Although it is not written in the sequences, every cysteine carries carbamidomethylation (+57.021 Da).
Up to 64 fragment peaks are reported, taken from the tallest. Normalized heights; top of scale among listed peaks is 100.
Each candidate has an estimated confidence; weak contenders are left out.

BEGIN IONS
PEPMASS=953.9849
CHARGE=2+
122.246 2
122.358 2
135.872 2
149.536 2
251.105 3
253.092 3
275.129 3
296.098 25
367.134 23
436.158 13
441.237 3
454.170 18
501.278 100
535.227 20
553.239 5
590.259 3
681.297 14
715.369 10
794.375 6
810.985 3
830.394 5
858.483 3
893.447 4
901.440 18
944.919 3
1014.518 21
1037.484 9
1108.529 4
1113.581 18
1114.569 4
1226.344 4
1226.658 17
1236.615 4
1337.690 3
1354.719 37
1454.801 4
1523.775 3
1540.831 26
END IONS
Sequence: [+43.0058]-DHASVQLVIADVDPATGR (strong, 90%)
Mods: carbamylation on the N-terminus | Elemental formula: C80H131N25O29 | Monoisotopic mass: 1905.9545 Da | Error: +0.4 ppm | Backbone bonds with an ion: 11 of 17 | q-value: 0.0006 | Observed mass: 1905.955 Da | Stretches of unproven order: D1-H2, V12-D13, P14-R18
Annotated peaks: y5 (501.28), y13 (1354.72), y15 (1540.83), b2 (296.10), b3 (367.13), y10 (1014.52), b5-18 (535.23), y9 (901.44), y11 (1113.58), b4 (454.17), y12 (1226.66), b6 (681.30), b4-18 (436.16), y7 (715.37), b7 (794.38), b5 (553.24), y8 (830.39), b8 (893.45), y13-17 (1337.69)

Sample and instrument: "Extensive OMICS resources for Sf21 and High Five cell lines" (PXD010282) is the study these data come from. Species in the dataset: Spodoptera frugiperda and Trichoplusia ni. Conditions of this sample: strain: High Five; material: cells; extract: tryptic peptides, high pH reversed-phase prefractionated; method: MaxQuant Andromeda peak list, HCD FTMS. Cleavage enzyme: trypsin. Multiply charged fragments may be listed at their singly charged m/z, since the data were charge-deconvoluted.